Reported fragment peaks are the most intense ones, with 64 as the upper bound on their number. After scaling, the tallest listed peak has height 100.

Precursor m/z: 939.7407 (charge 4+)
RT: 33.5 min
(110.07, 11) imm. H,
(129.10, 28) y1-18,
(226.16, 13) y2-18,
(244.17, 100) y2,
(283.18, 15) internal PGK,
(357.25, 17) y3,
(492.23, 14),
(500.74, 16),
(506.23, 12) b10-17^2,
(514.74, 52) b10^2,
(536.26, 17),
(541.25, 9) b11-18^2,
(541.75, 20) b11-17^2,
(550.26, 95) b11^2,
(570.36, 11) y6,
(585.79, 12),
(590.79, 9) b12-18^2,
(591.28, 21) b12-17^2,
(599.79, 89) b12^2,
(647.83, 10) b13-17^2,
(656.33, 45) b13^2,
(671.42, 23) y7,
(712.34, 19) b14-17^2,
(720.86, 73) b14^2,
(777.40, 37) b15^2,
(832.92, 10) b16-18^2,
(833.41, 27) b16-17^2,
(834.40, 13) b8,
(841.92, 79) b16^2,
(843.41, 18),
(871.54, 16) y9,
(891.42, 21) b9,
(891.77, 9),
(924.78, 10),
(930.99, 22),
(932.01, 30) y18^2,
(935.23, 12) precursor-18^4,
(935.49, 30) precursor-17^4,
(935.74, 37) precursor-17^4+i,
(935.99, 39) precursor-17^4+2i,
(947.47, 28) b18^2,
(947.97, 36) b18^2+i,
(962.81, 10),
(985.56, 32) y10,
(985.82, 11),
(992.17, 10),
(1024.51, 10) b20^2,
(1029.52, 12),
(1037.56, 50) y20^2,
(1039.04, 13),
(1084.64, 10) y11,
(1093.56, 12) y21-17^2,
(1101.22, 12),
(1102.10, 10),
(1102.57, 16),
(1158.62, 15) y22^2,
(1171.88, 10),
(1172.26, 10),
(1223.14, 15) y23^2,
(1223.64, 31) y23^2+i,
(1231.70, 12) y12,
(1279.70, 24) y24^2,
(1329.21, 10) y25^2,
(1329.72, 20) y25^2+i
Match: QSGGRGQYGHAVIEIEPNPGKGYEFVNSITGGVIPK
Posterior probability: 99%
PTMs: none
Formula: C167H259N47O52
Monoisotopic mass: 3754.9067 Da
Error: +7.2 ppm
From protein: Elongation factor G (fusA, Q72CI3)
Protein positions: 500-535
Protein's organism: Nitratidesulfovibrio vulgaris
Measured neutral mass: 3754.934 Da
Stretches of unproven order: Q1-Y8, P17-N18, P19-G20, K21-E24, S28-I29, G31-V33, P35-K36

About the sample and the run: The study's record names Nitratidesulfovibrio vulgaris str. Hildenborough and Methanococcus maripaludis S2. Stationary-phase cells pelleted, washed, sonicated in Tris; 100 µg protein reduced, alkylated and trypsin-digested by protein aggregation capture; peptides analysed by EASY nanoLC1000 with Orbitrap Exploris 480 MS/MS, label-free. Recorded for this sample: material: whole cells; medium: CCMA medium, anaerobic, 37 °C; time: stationary phase. Digestion was done with trypsin. Data were collected with HCD fragmentation on Orbitrap Exploris 480.